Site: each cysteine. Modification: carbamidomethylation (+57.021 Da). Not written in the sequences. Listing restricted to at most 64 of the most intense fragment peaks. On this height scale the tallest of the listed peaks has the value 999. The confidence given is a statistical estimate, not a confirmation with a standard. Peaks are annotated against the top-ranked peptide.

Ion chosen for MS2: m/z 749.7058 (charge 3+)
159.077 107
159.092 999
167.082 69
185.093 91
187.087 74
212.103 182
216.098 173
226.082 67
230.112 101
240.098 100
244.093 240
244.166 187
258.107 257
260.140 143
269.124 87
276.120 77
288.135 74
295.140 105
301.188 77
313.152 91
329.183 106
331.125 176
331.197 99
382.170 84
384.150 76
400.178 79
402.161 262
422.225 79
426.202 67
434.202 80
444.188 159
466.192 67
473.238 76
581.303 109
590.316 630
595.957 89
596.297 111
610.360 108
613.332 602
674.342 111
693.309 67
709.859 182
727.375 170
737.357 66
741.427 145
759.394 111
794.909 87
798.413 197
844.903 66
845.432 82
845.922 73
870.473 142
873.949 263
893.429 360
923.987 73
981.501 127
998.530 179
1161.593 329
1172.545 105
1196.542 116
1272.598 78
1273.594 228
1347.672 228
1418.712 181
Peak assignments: 244.166 y2 +PK; 331.197 y3 +S; 613.332 y6 +PGQ; 741.427 y7 +K; 870.473 y8 +Q[Deamidated]; 998.530 y9 +Q; 1161.593 y10 +Y; 581.303 y10++; 1347.672 y11 +W; 674.342 y11++; 1418.712 y12 +A; 709.859 y12++; 759.394 y13++ +V; 794.909 y14++ +A; 845.432 y15++ +T; 873.949 y16++ +G; 159.077 b2 +AS; 402.161 b4 +QN[Deamidated]; 981.501 y9-NH3; 269.124 b3-H2O; 384.150 b4-H2O; 167.082 int SP-H2O; 185.093 int SP; 212.103 int GTA-H2O; 216.098 int SQ; 230.112 int GTA; 244.093 int QN[Deamidated]; 258.107 int QQ[Deamidated]; 295.140 int QSP-H2O; 313.152 int QSP; 329.183 int VGTA; 331.125 int SQN[Deamidated]; 159.092 imm. W
Plausible peptides:
1) ASQN[Deamidated]VGTAVAWYQQ[Deamidated]KPGQSPK (prob. 0.90)
2) ASQ[Deamidated]NVGTAVAWYQQ[Deamidated]KPGQSPK (prob. 0.05)
The site of the modification is ambiguous.
Modifications: deamidation on N4 and deamidation on Q14; Molecular formula: C99H151N27O33; Precursor mass error: -0.5 ppm; Intensity explained: 62%; Bonds covered: 15 of 20; Order not shown by the fragments: A1-S2, Q3-N4, P16-Q18, P20-K21

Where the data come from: The proteins had been digested by trypsin. The mass spectrometer used was Q Exactive HF, with HCD as the fragmentation method.